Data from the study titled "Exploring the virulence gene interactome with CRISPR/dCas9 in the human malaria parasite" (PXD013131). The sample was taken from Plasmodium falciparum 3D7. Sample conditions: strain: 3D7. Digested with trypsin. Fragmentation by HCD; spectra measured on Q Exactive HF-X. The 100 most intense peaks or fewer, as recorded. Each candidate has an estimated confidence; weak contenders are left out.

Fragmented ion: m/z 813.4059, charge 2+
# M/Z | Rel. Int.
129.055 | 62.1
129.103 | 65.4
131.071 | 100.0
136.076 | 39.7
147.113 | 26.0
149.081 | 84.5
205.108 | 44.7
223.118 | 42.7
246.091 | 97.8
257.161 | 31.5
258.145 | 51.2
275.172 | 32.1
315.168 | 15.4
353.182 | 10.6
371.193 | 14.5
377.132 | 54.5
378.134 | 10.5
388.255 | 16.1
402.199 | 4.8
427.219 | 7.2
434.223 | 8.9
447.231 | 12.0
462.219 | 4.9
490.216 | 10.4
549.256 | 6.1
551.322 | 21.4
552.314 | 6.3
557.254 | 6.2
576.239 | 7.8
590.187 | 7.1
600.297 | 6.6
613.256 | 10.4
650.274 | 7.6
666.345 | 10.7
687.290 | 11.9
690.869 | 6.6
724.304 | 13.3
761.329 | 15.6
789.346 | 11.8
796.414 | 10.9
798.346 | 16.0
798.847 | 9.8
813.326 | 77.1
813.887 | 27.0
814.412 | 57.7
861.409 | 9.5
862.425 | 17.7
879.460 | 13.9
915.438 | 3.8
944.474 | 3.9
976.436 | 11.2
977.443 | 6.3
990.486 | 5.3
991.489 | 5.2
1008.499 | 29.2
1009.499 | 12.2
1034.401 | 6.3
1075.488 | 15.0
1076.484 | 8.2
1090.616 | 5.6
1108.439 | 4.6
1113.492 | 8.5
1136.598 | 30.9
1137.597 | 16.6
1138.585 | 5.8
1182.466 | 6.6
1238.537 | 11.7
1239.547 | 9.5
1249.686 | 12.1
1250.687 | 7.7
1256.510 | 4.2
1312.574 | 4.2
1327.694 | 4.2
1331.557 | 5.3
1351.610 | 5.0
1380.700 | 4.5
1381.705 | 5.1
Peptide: MNMLKENVDYIQK - 0.99
Molecular formula: C70H116N18O22S2; Error: +1.2 ppm; Explained intensity: 47%; Bond coverage: 11 of 12; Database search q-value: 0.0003; From protein: Merozoite surface protein 9 (MSP9, Q8I5D2); Protein's organism: Plasmodium falciparum; Neutral mass: 1624.797 Da
Labelled peaks:
147.113	y1
275.172	y2
388.255	y3
551.322	y4
666.345	y5
879.460	y7
1008.499	y8
1136.598	y9
1249.686	y10
1380.700	y11
690.869	y11++
246.091	b2
377.132	b3
490.216	b4
861.409	b7
1075.488	b9
1238.537	b10
129.103	y1-H2O
257.161	y2-H2O
258.145	y2-NH3
862.425	y7-NH3
990.486	y8-H2O
600.297	b5-H2O
462.219	a4
136.076	immonium Y
378.134	b3 isotope
991.489	y8-H2O isotope
1009.499	y8 isotope
1076.484	b9 isotope
1137.597	y9 isotope
1239.547	b10 isotope
1250.687	y10 isotope
1381.705	y11 isotope